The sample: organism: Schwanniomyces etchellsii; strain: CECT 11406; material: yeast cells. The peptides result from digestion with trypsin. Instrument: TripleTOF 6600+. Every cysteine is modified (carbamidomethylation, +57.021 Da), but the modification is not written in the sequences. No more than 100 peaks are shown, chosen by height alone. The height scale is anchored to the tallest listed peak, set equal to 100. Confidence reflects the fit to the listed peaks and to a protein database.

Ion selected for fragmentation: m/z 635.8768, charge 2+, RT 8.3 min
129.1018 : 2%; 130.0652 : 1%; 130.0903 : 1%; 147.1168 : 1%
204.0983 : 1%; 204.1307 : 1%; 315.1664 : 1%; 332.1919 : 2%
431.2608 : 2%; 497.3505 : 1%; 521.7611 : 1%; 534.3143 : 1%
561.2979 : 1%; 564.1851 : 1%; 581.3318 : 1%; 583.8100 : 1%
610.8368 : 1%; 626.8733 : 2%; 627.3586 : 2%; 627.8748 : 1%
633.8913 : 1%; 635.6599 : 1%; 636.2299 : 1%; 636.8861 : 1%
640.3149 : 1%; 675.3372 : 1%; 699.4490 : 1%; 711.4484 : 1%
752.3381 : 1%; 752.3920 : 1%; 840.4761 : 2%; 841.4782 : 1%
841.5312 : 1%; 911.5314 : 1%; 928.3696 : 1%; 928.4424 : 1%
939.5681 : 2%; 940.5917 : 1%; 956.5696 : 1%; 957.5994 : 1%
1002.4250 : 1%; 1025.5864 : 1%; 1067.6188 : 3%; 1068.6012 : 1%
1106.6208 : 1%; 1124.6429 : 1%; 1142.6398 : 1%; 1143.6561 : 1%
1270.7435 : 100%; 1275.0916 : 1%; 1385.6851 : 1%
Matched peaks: y2 +GK (204.1307), y3 +Q (332.1919), y4 +V (431.2608), y6 +DE (675.3372), b4 (497.3505), b6 +VD (711.4484), b8 +EV (939.5681), b9 +Q (1067.6188), b9^2+ (534.3143), b10 +G (1124.6429), y1-H2O (129.1018), y3-NH3 (315.1664), b10-H2O (1106.6208), parent-H2O^2+ (626.8733), parent-NH3^2+ (627.3586), parent (1270.7435)
Sequence: VKLRVDEVQGK
Reliability: 0.90
Alternative assignments: none in contention
Modifications: none
Elemental formula: C55H99N17O17
Theoretical neutral mass: 1269.7405 Da
Error: -1.1 ppm
Matched intensity: 88%
Bonds covered: 7 of 10
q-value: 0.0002
Order taken from the database: V1-R4